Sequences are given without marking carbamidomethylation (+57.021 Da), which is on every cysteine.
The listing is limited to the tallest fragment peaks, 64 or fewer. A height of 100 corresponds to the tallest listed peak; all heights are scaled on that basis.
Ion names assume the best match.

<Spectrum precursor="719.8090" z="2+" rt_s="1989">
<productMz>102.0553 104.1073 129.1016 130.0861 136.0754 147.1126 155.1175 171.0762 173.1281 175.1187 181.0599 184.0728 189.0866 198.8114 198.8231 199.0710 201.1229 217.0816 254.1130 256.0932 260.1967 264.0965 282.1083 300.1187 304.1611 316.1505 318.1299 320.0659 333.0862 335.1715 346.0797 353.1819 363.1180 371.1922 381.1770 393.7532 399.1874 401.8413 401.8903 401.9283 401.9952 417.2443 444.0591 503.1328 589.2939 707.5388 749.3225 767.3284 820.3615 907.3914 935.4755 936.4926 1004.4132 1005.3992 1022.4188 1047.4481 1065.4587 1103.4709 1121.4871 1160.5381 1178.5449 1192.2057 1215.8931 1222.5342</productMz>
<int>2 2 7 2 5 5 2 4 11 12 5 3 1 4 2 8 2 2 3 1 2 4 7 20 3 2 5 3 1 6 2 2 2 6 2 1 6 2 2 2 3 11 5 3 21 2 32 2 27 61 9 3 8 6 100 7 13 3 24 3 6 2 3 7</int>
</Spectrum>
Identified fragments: y9 (1022.4188) | y8 (907.3914) | y6 (749.3225) | y7 (820.3615) | y10 (1121.4871) | y5 (589.2939) | b3-H2O (300.1187) | y1 (175.1187) | y3 (417.2443) | internal-TV-CO (173.1281) | y9-H2O (1004.4132) | b2-H2O (199.0710) | y11 (1222.5342) | b4-H2O (399.1874) | y9-NH3 (1005.3992) | b3 (318.1299) | y10-H2O (1103.4709) | y2 (304.1611) | b2 (217.0816) | internal-TV (201.1229) | internal-TVD (316.1505) | a1 (102.0553) | a2 (189.0866) | internal-CGD (333.0862)
Ranking:
1. ESTVDSACGDLER, 99%
Modifications: only the fixed ones
Formula: C55H91N17O26S
Error: -0.5 ppm
Share of listed intensity explained: 72%
Cleavages seen: 10 of 12
Protein: LLGL domain-containing protein (A0A5K4F378)
Taxon: Schistosoma mansoni
Neutral mass: 1437.603 Da
Order not shown by the fragments: E1-S2, G9-D10

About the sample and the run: The sample was obtained from Schistosoma mansoni. Sample details: material: esophageal fragment of adult worm; time: adult, 45 days after mouse infection. Peptides were produced with trypsin as the protease. Instrument for these spectra: Q Exactive HF.